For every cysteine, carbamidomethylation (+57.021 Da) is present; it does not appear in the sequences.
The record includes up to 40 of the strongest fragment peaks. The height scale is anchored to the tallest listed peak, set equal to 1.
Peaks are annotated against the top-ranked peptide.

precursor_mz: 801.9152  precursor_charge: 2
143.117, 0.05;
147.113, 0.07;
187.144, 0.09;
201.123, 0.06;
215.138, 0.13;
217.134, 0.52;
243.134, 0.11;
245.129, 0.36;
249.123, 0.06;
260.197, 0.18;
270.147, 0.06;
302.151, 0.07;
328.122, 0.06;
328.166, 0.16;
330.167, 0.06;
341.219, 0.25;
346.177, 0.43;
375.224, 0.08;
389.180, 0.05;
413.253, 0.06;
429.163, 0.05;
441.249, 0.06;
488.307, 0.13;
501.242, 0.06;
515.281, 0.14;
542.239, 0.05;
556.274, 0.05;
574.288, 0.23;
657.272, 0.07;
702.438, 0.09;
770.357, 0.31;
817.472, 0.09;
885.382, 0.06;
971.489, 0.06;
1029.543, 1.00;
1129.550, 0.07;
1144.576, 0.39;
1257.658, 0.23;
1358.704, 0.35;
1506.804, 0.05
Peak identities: 147.113 -> y1, 187.144 -> int TI-CO, 215.138 -> int TI, 217.134 -> a2, 245.129 -> b2, 249.123 -> int FT, 260.197 -> y2, 328.166 -> b3-H2O, 330.167 -> int TID, 346.177 -> b3, 375.224 -> y3, 429.163 -> int PDDT, 441.249 -> b4-H2O, 488.307 -> y4, 515.281 -> y9^2, 556.274 -> b5-H2O, 574.288 -> b5, 702.438 -> y6, 817.472 -> y7, 1029.543 -> y9, 1144.576 -> y10, 1257.658 -> y11, 1358.704 -> y12
Best candidate: PFTIDPDDTILDLK (0.99)
PTMs: none | Elemental formula: C73H115N15O25 | Monoisotopic mass: 1601.8189 Da | Matched intensity: 77% | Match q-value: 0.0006 | From protein: 2'-5'-oligoadenylate synthase-like protein 2 (Oasl2, Q9Z2F2) | Residues: 448-461 | Organism: Mus musculus | Measured neutral mass: 1601.816 Da | Order not shown by the fragments: P1-F2, P6-D7, T9-I10

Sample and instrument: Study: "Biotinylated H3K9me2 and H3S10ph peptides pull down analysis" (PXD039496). Biological source: Mus musculus. Sample details: strain: EGFP-SSC cell line; material: spermatogonial stem cell lysate; treatment: H3S10ph peptide bait; time: 48 h differentiation co-culture; extract: biotin-streptavidin peptide pull-down, on-bead digest. Cleaved with trypsin. Acquisition was done on Orbitrap Fusion Lumos. Fragments with a clear isotope pattern were recalculated as singly charged ions.